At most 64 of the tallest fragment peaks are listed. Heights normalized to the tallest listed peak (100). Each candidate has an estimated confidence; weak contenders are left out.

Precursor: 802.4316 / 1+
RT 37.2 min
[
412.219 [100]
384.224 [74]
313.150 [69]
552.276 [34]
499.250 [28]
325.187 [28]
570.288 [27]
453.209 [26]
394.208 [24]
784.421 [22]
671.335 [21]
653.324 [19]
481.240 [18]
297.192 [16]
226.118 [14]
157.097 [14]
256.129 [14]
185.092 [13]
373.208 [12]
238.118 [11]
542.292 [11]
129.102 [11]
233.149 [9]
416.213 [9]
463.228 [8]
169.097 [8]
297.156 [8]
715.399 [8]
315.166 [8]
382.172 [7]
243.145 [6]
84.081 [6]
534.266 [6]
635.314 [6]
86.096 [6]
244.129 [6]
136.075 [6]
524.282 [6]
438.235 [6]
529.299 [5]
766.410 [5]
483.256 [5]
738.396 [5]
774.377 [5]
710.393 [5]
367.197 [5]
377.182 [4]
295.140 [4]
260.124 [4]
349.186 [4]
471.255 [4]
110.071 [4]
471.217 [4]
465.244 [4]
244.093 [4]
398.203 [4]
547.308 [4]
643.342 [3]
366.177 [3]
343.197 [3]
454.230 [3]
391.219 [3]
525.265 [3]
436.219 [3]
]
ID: SPAGVSATL
Conf.: secure, 99%
Other contenders: nothing close
Chemical formula: C34H59N9O13; Calculated mass: 801.4232 Da; Error: +1.4 ppm; Explained intensity: 75%; From protein: Glutaminase kidney isoform, mitochondrial (GLS, O94925); Location: 17-25; Stretches of unproven order: none
Peaks accounted for:
[
412.219 [100] b5+
384.224 [74] a5+
313.150 [69] b4+
552.276 [34] b7-H2O+
499.250 [28] b6+
325.187 [28] internal-PAGV
570.288 [27] b7+
453.209 [26] none
394.208 [24] b5-H2O+
784.421 [22] prec-H2O+
671.335 [21] b8+
653.324 [19] b8-H2O+
481.240 [18] b6-H2O+
297.192 [16] none
226.118 [14] internal-PAG
157.097 [14] a2+
256.129 [14] b3+
185.092 [13] b2+
373.208 [12] y4-H2O+
238.118 [11] none
542.292 [11] a7+
129.102 [11] none
233.149 [9] y2+
416.213 [9] none
463.228 [8] none
169.097 [8] internal-PA
297.156 [8] none
715.399 [8] y8+
315.166 [8] internal-AGVS
382.172 [7] none
243.145 [6] none
84.081 [6] none
534.266 [6] none
635.314 [6] none
86.096 [6] L/I immonium
244.129 [6] internal-GVS
136.075 [6] none
524.282 [6] none
438.235 [6] none
529.299 [5] y6-H2O+
766.410 [5] none
483.256 [5] internal-PAGVSA
738.396 [5] none
774.377 [5] none
710.393 [5] none
367.197 [5] none
377.182 [4] none
295.140 [4] b4-H2O+
260.124 [4] internal-SAT
349.186 [4] none
471.255 [4] a6+
110.071 [4] none
471.217 [4] none
465.244 [4] none
244.093 [4] none
398.203 [4] none
547.308 [4] y6+
643.342 [3] a8+
366.177 [3] none
343.197 [3] none
454.230 [3] none
391.219 [3] y4+
525.265 [3] none
436.219 [3] none
]

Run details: Organism: Homo sapiens. W6/32 immunoprecipitation of MHC class I from CHAPS lysates, TFA elution, split onto C18 Sep-Pak with 5/20/35/50% ACN or sequential elution, C18 desalting; nanoLC (EASY-nLC 1200, C18-AQ, 44 min) on Orbitrap Exploris 480 / Q Exactive, DDA. Experimental condition: strain: LP-1; material: cell line MHC class I immunopeptides; extract: sequential acetonitrile elution (mix). Note that the peptides were measured with no protease digestion. Acquired with HCD fragmentation.